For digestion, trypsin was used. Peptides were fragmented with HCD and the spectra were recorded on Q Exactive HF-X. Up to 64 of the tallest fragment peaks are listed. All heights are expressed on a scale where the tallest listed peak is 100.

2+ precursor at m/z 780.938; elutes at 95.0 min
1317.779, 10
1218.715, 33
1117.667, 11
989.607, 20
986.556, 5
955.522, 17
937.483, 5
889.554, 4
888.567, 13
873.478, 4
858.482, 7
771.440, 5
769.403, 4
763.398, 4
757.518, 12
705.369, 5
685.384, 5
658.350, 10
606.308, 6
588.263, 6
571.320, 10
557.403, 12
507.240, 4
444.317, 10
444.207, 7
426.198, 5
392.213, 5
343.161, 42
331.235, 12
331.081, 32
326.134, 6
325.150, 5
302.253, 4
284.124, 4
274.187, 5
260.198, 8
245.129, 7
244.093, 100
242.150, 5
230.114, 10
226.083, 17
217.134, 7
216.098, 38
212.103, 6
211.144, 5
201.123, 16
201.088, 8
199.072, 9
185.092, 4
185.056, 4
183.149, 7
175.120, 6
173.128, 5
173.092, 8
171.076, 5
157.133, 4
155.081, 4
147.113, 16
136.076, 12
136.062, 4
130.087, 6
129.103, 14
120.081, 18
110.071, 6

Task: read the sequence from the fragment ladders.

Charge 2+ and m/z 780.938 put the neutral mass of the precursor at 1559.861 Da.

y ladder (C-terminus first), start = water + proton (19.018):
y1 147.113: +128.095 = K
y2 260.198: +113.085 = L/I
y3 331.235: +71.037 = A
y4 444.317: +113.082 = L/I
y5 557.403: +113.086 = L/I
y7 757.518: +200.115 = possibly L/I + S, or T + V
y8 888.567: +131.049 = M
y9 989.607: +101.040 = T
y10 1117.667: +128.060 = Q
y11 1218.715: +101.048 = T
y12 1317.779: +99.064 = V
How far from the last y ion to MH+? 243.09 = possibly D + Q, or E + N, or G + W

b series, read from the N-terminus, beginning at a proton (1.007):
b2 244.093: +243.086 = possibly D + Q, or E + N, or G + W
b3 343.161: +99.068 = V
b4 444.207: +101.046 = T

Putting the steps together: <gap 243.086>VTQTM<gap 200.115>LLALK. This is not a full sequence. Each L may be isoleucine.

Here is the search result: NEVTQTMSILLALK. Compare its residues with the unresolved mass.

Gap 243.086 -> NE (243.086)
Gap 200.115 -> SI (200.116)
The peptide's calculated mass is 1559.859 Da.

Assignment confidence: confident, 99%
What each peak is: {"y(1)-H2O": 129.103, "y(1)-NH3": 130.087, "y(1)": 147.113, "internal-VT-CO": 173.128, "internal-VT": 201.123, "internal-TQ-H2O": 212.103, "a(2)": 216.098, "b(2)-H2O": 226.083, "internal-TQ": 230.114, "b(2)": 244.093, "y(2)": 260.198, "b(3)-H2O": 325.150, "b(3)-NH3": 326.134, "y(3)": 331.235, "b(3)": 343.161, "b(4)-H2O": 426.198, "b(4)": 444.207, "y(4)": 444.317, "y(5)": 557.403, "y(7)": 757.518, "y(8)": 888.567, "y(9)": 989.607, "y(10)": 1117.667, "y(11)": 1218.715, "y(12)": 1317.779}